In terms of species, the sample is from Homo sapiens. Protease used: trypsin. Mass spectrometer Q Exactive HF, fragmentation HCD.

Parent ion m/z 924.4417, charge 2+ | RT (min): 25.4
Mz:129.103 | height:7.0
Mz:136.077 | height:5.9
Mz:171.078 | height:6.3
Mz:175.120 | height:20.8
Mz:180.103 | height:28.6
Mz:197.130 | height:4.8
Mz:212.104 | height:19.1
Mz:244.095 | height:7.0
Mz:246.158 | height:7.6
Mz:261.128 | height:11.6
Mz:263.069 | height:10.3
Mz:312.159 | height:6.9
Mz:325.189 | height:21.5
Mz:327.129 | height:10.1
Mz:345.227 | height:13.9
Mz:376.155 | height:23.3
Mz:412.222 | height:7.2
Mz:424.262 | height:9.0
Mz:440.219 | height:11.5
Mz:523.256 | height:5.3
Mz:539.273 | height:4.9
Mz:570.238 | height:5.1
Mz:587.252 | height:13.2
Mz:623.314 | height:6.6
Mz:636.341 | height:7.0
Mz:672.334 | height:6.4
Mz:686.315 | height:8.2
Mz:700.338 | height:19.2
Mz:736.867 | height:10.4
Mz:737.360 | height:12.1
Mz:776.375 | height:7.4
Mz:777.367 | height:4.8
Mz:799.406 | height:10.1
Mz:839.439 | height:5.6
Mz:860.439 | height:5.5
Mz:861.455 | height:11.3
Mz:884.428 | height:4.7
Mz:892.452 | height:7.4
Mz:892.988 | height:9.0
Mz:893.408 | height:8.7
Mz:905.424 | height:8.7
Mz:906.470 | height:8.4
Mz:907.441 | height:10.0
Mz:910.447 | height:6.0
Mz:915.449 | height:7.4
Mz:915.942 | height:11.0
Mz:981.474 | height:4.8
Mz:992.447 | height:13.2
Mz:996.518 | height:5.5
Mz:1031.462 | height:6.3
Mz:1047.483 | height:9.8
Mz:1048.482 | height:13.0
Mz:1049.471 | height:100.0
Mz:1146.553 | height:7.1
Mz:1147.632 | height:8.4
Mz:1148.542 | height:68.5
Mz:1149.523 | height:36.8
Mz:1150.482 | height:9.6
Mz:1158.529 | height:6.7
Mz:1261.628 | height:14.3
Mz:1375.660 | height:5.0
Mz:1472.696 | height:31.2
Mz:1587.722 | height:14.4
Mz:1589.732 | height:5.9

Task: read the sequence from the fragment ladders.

The neutral mass calculated from the precursor m/z 924.4417 and charge 2+ is 1846.869 Da.

Here is the y series, read from the C-terminus and starting from water plus a proton (19.018):
y1 175.120: +156.102 = R
y2 246.158: +71.038 = A
y3 345.227: +99.069 = V
y5 623.314: +278.087 = tentatively D + Y, or M + M(+15.99), order unknown
y6 776.375: +153.061 = H(+15.99)
y7 905.424: +129.049 = E
y8 992.447: +87.023 = S
y9 1049.471: +57.024 = G
y10 1148.542: +99.071 = V
y11 1261.628: +113.086 = L/I
y12 1375.660: +114.032 = N
Difference between MH+ and the last y ion: 472.22 = an unresolved gap

b series, read from the N-terminus, beginning at a proton (1.007):
b2 261.128: +260.121 = tentatively L/I + M(+15.99), or P + Y, order unknown
b3 376.155: +115.027 = D
b5 587.252: +211.097 = tentatively N + P, order unknown
b6 700.338: +113.086 = L/I
b7 799.406: +99.068 = V

b 376.155 plus y 1375.660 differs from the neutral mass plus two protons by 97.07 = P

That gives [gap 260.121]DPNLVGSEH[Oxidation][gap 278.087]VAR; these steps do not settle the rest. L is written for L/I.

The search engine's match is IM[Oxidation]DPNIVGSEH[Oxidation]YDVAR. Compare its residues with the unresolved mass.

IM[Oxidation] accounts for the 260.121 gap (calc. 260.119).
YD accounts for the 278.087 gap (calc. 278.090).
Its calculated mass is 1846.852 Da, and the precursor gives 1846.869.

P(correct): 0.90
Peaks accounted for:
immonium Y 136.077
y1 175.120
b2-64 197.130
internal-PN 212.104
y2 246.158
b2 261.128
internal-M[Oxidation]D 263.069
b3-64 312.159
internal-PNI 325.189
y3 345.227
b3 376.155
internal-DPNI 440.219
b5-64 523.256
b5 587.252
y5 623.314
b6-64 636.341
b12-17^2+ 686.315
b6 700.338
y13^2+ 736.867
y6 776.375
b7 799.406
y7 905.424
precursor-18^2+ 915.449
precursor-17^2+ 915.942
y8 992.447
y9-18 1031.462
y9 1049.471
y10 1148.542
y11 1261.628
y12 1375.660